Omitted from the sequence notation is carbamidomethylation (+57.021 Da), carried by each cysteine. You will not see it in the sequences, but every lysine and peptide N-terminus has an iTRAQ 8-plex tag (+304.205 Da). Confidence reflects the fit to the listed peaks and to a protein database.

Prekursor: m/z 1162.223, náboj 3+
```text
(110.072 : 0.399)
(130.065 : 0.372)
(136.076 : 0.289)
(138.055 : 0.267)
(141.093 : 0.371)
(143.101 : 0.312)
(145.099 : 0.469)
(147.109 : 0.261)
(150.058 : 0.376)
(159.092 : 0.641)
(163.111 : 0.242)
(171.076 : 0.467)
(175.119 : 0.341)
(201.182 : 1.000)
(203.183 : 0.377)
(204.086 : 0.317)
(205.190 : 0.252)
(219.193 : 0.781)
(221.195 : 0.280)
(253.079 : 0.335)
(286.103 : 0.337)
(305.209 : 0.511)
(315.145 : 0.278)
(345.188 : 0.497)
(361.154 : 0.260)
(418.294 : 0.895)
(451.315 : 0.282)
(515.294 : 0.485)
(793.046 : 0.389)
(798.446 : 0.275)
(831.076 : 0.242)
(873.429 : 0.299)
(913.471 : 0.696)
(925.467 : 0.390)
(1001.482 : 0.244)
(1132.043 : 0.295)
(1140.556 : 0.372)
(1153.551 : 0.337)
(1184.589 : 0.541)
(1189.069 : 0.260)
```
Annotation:
418.294 → b1
913.471 → b5
159.092 → imm(W)
110.072 → imm(H)
925.467 → b10^2
150.058 → y1
1132.043 → b13^2
798.446 → b4
361.154 → y3-18
1189.069 → b14^2
Likeliest peptide: IHQDDEKEMDHFENIQSTNWQTM (0.85)
PTMs: only the fixed ones
Chemical formula: C135[13C]14H226N40[15N]2O50S2
Monoisotopic mass: 3483.6285 Da
Explained intensity: 28%
Protein: Glutamate--cysteine ligase (C7M84_025012, A0A423TZI9)
Position in protein: 344-366
Stretches of unproven order: H2-D4, E6-D10, H11-E13, I15-T22

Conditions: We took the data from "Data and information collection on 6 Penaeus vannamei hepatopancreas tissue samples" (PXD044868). The biological source of the sample is Penaeus vannamei. Recorded for this sample: material: hepatopancreas; treatment: white spot syndrome virus infection; time: 12 h post infection. Digest: trypsin. What were the spectra measured on? Q Exactive HF.